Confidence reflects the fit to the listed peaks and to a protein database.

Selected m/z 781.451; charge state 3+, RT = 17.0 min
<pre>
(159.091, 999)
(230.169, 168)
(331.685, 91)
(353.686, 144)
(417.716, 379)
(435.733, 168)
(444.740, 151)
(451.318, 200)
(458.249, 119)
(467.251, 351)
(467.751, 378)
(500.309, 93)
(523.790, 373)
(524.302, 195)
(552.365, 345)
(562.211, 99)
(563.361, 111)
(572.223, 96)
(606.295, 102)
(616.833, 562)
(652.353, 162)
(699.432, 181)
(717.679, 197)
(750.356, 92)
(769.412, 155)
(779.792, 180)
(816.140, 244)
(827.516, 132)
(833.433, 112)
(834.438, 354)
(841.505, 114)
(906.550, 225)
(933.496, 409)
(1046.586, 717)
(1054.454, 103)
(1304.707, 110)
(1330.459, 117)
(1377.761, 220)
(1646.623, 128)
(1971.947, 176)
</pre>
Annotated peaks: {"imm W": 159.091, "b7": 1046.586, "b6": 933.496, "y2": 552.365, "y1": 451.318, "y3": 699.432, "y5": 841.505}
Match: (+304.21)-ANTNEVLWAVVAAFTK(+304.21)
Chance of being right: 90%
Formula: C96[13C]14H174N22[15N]4O29
Calculated monoisotopic mass: 2341.3291 Da
Matched intensity: 32%
Protein: Golgi phosphoprotein 3 (GOLPH3, Q9H4A6)
Protein positions: 283-298
Organism: Homo sapiens
Measured neutral mass: 2341.331 Da

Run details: The sample was prepared from Homo sapiens. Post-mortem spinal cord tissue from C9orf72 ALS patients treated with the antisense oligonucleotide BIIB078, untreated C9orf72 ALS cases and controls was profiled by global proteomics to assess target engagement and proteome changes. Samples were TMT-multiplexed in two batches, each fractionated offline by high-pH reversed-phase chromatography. Sample conditions: run type: fraction series; material: spinal cord tissue; extract: high-pH reversed-phase peptide fraction; fraction: 55. Cleavage enzyme: trypsin. Acquired on Orbitrap Astral with HCD.